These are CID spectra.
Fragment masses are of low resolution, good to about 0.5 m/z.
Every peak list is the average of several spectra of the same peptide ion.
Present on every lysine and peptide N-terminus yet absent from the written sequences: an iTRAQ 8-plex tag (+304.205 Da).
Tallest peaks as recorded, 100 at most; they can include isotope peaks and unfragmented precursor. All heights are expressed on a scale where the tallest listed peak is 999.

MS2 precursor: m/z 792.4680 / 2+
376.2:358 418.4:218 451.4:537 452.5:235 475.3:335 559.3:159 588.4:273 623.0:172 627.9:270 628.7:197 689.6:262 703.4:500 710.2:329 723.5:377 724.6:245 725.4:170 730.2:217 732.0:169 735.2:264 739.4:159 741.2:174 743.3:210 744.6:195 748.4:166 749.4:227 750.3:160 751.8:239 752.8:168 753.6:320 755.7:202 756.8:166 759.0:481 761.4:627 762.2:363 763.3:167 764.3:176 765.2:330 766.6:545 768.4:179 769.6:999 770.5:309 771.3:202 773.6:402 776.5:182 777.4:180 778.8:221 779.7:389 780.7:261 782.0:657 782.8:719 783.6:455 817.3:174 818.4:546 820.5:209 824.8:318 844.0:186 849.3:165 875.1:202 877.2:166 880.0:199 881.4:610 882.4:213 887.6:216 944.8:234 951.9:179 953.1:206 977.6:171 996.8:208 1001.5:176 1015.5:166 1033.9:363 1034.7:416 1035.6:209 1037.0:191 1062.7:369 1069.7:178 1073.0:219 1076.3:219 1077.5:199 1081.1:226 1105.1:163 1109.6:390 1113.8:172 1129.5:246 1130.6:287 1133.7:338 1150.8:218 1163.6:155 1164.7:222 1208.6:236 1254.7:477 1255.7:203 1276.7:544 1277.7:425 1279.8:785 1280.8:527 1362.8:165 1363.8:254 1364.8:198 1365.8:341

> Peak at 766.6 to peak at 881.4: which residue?
Measured gap 114.8 versus residue mass 115.0: a match to aspartate (D).

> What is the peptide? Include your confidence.
AVIDDLMAK
Assignment confidence: high

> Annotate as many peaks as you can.
b1 376.2
y1 451.4
b2 475.3
b3 588.4
b4 703.4
y4 766.6
b5 818.4
y5 881.4
y5 13C 882.4
b7 1062.7
y7 1109.6
b8 1133.7
y8 1208.6

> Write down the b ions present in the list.
b1, b2, b3, b4, b5, b7 and b8.

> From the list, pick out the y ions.
y1, y4, y5, y7 and y8.